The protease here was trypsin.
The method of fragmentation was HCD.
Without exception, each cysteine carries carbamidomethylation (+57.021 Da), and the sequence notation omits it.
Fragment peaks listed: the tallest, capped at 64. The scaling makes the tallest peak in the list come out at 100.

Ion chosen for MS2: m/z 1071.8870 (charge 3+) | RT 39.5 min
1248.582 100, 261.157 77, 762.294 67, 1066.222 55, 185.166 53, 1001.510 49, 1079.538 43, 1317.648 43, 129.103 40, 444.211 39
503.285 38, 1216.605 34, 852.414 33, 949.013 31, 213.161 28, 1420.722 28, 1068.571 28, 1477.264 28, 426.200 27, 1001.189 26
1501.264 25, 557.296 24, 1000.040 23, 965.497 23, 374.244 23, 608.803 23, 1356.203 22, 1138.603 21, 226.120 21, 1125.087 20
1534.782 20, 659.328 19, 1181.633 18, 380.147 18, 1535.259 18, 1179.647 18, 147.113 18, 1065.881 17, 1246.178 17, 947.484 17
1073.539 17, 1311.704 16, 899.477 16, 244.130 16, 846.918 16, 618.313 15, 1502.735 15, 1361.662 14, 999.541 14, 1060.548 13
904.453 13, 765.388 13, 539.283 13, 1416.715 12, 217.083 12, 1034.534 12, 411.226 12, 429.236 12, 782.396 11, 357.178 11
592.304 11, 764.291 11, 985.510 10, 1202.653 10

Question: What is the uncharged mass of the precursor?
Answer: Computed: 3212.639 Da. Method: (m/z − 1.00728) × 3.

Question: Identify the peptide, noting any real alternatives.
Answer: LVSEYMSKKIKVDEFVTHNLSFDEINK
Chance of being right: 0.99

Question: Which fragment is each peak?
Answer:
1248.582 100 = unknown, 261.157 77 = y2, 762.294 67 = unknown, 1066.222 55 = precursor-NH3 3+, 185.166 53 = a2, 1001.510 49 = unknown, 1079.538 43 = y9, 1317.648 43 = y11, 129.103 40 = y1-H2O, 444.211 39 = unknown
503.285 38 = y4, 1216.605 34 = y10, 852.414 33 = y7, 949.013 31 = b16 2+, 213.161 28 = b2, 1420.722 28 = b24 2+, 1068.571 28 = unknown, 1477.264 28 = b25 2+, 426.200 27 = unknown, 1001.189 26 = unknown
1501.264 25 = y25 2+, 557.296 24 = unknown, 1000.040 23 = b17 2+ M+1, 965.497 23 = y8, 374.244 23 = y3, 608.803 23 = y10 2+, 1356.203 22 = b23 2+, 1138.603 21 = y19 2+, 226.120 21 = unknown, 1125.087 20 = b19 2+
1534.782 20 = unknown, 659.328 19 = y11 2+, 1181.633 18 = b20 2+, 380.147 18 = int SEY, 1535.259 18 = unknown, 1179.647 18 = b10, 147.113 18 = y1, 1065.881 17 = precursor-H2O 3+, 1246.178 17 = y21 2+, 947.484 17 = y8-H2O
1073.539 17 = unknown, 1311.704 16 = y22 2+, 899.477 16 = b15 2+, 244.130 16 = y2-NH3, 846.918 16 = y14 2+, 618.313 15 = y5, 1502.735 15 = unknown, 1361.662 14 = unknown, 999.541 14 = b17 2+, 1060.548 13 = unknown
904.453 13 = unknown, 765.388 13 = y6, 539.283 13 = unknown, 1416.715 12 = y12, 217.083 12 = int SE, 1034.534 12 = unknown, 411.226 12 = b4-H2O, 429.236 12 = b4, 782.396 11 = y13 2+, 357.178 11 = int EIN
592.304 11 = b5, 764.291 11 = unknown, 985.510 10 = unknown, 1202.653 10 = y20 2+